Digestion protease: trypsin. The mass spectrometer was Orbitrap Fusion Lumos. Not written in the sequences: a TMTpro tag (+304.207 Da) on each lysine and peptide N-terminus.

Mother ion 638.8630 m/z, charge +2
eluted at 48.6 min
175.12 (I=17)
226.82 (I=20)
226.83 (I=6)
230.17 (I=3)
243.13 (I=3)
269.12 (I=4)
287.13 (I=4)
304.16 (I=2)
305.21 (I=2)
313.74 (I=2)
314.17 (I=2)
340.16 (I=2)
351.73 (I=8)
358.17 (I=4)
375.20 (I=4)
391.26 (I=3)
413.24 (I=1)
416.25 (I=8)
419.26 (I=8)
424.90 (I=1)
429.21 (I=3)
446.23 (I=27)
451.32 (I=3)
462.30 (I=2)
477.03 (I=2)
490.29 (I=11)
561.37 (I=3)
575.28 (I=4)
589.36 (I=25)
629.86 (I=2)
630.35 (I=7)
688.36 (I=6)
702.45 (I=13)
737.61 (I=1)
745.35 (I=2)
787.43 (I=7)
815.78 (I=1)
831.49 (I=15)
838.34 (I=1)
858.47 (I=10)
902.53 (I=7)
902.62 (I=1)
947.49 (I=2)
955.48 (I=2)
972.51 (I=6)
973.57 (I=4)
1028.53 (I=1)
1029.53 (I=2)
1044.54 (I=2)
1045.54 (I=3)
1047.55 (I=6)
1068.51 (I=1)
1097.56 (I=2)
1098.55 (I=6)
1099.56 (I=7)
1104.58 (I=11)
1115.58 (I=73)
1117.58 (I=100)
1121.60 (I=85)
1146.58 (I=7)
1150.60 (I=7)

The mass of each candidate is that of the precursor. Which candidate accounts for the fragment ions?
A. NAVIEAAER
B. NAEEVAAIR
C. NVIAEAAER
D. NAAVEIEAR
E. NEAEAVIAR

NAVIEAAER (A).

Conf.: very high
Peak identities:
- 175.12: y1+
- 287.13: y2-NH3+
- 304.16: y2+
- 305.21: whole tag
- 314.17: int. IEA
- 358.17: y3-NH3+
- 375.20: y3+
- 391.26: a1+
- 413.24: int. AVIE
- 419.26: b1+
- 429.21: y4-NH3+
- 446.23: y4+
- 462.30: a2+
- 490.29: b2+
- 561.37: a3+
- 575.28: y5+
- 589.36: b3+
- 629.86: parent-H2O++
- 630.35: parent-NH3++
- 688.36: y6+
- 702.45: b4+
- 787.43: y7+
- 831.49: b5+
- 858.47: y8+
- 902.53: b6+
- 973.57: b7+